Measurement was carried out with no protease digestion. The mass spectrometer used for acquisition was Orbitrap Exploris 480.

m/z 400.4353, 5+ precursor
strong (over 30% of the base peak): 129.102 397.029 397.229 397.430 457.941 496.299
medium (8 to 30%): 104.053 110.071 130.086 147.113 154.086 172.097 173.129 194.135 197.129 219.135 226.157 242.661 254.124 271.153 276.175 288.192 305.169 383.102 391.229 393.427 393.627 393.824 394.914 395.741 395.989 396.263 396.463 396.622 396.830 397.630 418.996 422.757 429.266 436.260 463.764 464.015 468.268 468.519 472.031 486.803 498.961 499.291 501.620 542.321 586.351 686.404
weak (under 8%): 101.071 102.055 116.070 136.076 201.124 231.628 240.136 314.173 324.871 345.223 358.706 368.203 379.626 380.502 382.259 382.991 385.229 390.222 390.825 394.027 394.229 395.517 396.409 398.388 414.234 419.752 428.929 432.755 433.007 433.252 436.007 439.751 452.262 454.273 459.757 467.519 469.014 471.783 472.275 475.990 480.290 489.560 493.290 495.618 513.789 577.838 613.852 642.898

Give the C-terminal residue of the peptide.
The residue is lysine (K).

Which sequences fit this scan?
NRPKMSLAQKKDRVAQK, 99%

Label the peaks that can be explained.
101.07 immonium Q
104.05 immonium M
129.10 y(1)-H2O
130.09 y(1)-NH3
147.11 y(1)
240.14 b(4)-NH3++
254.12 b(2)-NH3
271.15 b(2)
305.17 b(5)-H2O++
314.17 b(5)++
324.87 y(8)+++
358.71 y(6)++
368.20 b(3)
382.26 RPK internal
391.23 y(10)+++
396.83 precursor-H2O^5
397.03 precursor-NH3^5
397.23 precursor-NH3^5 13C
397.43 precursor-NH3^5 13C2
397.63 precursor-NH3^5 13C3
414.23 b(7)++
422.76 y(7)++
428.93 y(11)+++
429.27 y(11)+++ 13C
457.94 y(12)+++
486.80 y(8)++
496.30 b(4)
501.62 y(13)+++
513.79 b(9)++
542.32 y(9)-NH3++
577.84 y(10)-NH3++
586.35 y(10)++
642.90 y(11)++
686.40 y(12)++